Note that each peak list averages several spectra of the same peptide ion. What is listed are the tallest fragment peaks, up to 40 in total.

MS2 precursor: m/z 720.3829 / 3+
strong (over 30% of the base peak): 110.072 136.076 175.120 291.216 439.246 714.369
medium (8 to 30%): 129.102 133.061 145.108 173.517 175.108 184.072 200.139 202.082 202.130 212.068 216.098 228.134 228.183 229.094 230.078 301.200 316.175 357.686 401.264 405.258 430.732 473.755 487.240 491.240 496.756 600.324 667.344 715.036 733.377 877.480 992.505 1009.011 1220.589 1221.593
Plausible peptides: {"[+144.1021]-GNLGNNILNNNNK[+144.1021]GGAMR": "90%"}
Modifications: an iTRAQ 4-plex tag on the N-terminus and an iTRAQ 4-plex tag on K13
Formula: C82[13C]6H151N31[15N]2O28S
Monoisotopic mass: 2158.1269 Da
Fragment matches:
  145.108 intact tag
  175.120 y1+
  202.130 b1+
  316.175 b2+
  401.264 a3+
  430.732 y7-NH3++
  439.246 y7++
  491.240 y5+
  600.324 b5+
  714.369 b6+
  877.480 y7+

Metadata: The origin of the sample is Plasmodium falciparum. Fragmentation was done with HCD.